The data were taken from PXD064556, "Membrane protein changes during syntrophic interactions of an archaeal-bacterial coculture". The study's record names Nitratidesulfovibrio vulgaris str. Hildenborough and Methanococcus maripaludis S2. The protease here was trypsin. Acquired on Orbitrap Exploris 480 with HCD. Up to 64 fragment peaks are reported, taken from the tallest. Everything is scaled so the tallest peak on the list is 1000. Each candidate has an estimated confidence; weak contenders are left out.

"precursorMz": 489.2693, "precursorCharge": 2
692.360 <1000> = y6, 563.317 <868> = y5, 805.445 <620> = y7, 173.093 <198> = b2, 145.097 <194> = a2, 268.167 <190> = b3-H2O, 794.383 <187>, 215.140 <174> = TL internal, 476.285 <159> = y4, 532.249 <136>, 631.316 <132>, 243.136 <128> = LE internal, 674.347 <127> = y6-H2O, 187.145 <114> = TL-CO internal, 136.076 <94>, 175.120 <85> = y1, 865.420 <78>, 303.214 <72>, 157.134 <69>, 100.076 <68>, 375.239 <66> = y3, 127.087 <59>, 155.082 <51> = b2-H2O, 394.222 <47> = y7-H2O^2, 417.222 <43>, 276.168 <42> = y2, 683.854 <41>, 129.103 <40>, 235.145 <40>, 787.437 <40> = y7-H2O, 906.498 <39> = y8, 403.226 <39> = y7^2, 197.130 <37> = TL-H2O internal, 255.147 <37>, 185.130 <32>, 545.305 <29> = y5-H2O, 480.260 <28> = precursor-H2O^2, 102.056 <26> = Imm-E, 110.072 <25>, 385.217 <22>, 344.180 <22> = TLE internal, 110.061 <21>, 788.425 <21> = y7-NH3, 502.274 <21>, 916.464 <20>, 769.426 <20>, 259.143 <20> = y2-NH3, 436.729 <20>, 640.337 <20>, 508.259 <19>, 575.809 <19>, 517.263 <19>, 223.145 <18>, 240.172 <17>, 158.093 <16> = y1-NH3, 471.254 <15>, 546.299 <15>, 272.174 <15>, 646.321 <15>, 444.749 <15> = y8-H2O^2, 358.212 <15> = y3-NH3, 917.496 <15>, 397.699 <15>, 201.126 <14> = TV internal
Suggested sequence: ATLESTVTR
Match confidence: 99%
Modifications: none
Monoisotopic mass: 976.5189 Da
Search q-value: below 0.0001
Protein match: Toluene tolerance family protein (DVU_1243, Q72CP0)
Protein positions: 32-40
Observed mass: 976.524 Da
Residues the ladder does not order: none